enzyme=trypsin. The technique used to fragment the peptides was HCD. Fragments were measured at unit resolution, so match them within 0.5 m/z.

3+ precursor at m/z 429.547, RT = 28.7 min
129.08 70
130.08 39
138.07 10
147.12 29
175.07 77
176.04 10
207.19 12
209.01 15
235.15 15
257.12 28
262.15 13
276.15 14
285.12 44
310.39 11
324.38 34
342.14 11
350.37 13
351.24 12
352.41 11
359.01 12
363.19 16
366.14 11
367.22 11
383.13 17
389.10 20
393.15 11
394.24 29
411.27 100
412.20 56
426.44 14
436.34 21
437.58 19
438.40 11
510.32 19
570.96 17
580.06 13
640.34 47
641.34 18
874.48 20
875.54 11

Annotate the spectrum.
147.12: y1 | 262.15: y2 | 175.07: y3(2+) | 436.34: y4 | 640.34: y6 | 389.10: y7(2+) | 874.48: y8 | 285.12: b2 | 207.19: b3(2+) | 510.32: b4 | 324.38: b5(2+) | 426.44: b7(2+) | 570.96: b10(2+) | 129.08: y1-H2O | 257.12: a2 | 641.34: y6 M+1 | 875.54: y8 M+1

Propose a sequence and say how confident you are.
HFKPHGFSSDK
Confidence: very high, 99%

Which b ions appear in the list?
b2, b3, b4, b5, b7 and b10.